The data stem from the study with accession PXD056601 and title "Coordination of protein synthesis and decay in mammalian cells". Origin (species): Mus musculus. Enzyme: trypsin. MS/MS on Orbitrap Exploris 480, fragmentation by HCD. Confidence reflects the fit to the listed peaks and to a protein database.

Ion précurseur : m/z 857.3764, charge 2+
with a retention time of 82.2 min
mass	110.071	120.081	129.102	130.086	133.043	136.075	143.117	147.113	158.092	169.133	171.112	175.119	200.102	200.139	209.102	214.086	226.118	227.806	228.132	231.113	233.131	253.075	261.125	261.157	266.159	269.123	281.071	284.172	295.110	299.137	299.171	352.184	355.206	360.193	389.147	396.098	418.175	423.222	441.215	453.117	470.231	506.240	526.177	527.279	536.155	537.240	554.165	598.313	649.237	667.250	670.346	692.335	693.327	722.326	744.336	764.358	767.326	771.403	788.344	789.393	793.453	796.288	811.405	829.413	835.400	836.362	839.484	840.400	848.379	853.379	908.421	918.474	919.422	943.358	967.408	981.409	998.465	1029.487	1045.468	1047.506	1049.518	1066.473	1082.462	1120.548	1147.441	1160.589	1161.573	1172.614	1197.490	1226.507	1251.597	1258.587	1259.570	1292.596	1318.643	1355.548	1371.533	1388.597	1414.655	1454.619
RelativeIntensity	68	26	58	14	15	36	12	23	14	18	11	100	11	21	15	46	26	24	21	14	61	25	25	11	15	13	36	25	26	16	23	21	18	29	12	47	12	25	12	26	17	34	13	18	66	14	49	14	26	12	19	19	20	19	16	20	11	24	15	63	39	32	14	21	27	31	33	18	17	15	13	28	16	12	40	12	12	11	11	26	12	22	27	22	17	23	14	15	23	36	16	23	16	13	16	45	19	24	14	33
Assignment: C(pyrocam)HDGTLEFTSIDAHK
Conf.: 75%
Ions assigned: 147.113 y1; 284.172 y2; 355.206 y3; 470.231 y4; 670.346 y6; 771.403 y7; 918.474 y8; 1047.506 y9; 1160.589 y10; 1318.643 y12; 281.071 b2; 396.098 b3; 453.117 b4; 554.165 b5; 667.250 b6; 796.288 b7; 943.358 b8; 129.102 y1-H2O; 130.086 y1-NH3; 266.159 y2-H2O; 1029.487 y9-H2O; 536.155 b5-H2O; 649.237 b6-H2O; 1226.507 b11-H2O; 253.075 a2; 848.379 precursor-H2O 2+; 110.071 imm. H; 120.081 imm. F